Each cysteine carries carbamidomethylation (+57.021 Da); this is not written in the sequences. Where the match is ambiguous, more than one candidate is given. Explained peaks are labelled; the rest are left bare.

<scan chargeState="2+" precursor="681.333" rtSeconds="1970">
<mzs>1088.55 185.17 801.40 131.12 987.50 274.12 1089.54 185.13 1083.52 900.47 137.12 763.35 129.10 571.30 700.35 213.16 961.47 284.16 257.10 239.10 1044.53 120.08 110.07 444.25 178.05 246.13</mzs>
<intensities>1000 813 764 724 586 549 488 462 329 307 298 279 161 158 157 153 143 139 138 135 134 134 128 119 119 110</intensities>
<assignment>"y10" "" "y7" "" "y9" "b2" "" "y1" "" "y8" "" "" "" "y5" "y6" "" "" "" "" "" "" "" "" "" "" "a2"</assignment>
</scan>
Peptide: LCTSVTESEVAR[Label:13C(6)15N(4)]
Confidence: high
Mods: a heavy SILAC label on R12; Calculated monoisotopic mass: 1360.6532 Da; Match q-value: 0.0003; Neutral mass: 1360.651 Da

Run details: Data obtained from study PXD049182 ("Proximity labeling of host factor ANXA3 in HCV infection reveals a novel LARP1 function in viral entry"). SILAC-labeled Huh7.5 cells, biotin labeling, streptavidin pull-down of mixed light/heavy lysates, SDS-PAGE and in-gel trypsin digestion; nanoAcquity C18 60 min gradient, Q Exactive DDA top15 HCD. Digestion enzyme: trypsin. Run on Q Exactive, fragmented with HCD.